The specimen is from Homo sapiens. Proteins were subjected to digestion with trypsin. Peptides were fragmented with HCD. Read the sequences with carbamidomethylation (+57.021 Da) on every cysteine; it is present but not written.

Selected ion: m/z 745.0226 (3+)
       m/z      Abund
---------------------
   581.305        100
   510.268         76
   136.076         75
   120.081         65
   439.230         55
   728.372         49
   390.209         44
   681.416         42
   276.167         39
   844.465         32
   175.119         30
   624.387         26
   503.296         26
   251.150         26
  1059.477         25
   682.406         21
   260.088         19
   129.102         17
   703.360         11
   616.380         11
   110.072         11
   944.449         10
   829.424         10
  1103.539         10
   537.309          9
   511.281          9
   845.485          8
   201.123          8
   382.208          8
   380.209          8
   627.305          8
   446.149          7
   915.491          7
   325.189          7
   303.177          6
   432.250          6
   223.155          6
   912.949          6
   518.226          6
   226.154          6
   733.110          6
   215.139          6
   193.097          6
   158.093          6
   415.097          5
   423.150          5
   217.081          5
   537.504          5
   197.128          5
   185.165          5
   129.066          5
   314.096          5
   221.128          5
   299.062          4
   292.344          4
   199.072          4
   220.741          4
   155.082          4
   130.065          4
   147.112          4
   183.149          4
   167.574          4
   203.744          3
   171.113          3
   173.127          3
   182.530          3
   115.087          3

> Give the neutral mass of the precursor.
2232.046 Da, calculated as (m/z − 1.00728) × 3.

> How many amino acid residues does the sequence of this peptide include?
The peptide is 20 residues long.

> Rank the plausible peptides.
- HLFLLGYSDGADDTFAAYTR (99%)

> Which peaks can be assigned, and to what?
110.072 imm. H, 120.081 imm. F, 129.066 GA internal, 136.076 imm. Y, 158.093 y1-NH3, 171.113 LG internal, 175.119 y1, 199.072 DT-H2O internal, 217.081 DT internal, 223.155 a2, 251.150 b2, 260.088 SDG internal, 276.167 y2, 380.209 b3-H2O, 423.150 GYSD internal, 439.230 y3, 510.268 y4, 581.305 y5, 624.387 b5, 728.372 y6, 829.424 y7, 844.465 b7, 944.449 y8, 1059.477 y9

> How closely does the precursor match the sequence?
The m/z should be 745.0235 in theory, so the error is -1.2 ppm.

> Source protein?
Mucolipin-1 (MCOLN1, Q9GZU1), residues 103 to 122.

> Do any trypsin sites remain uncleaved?
No, none.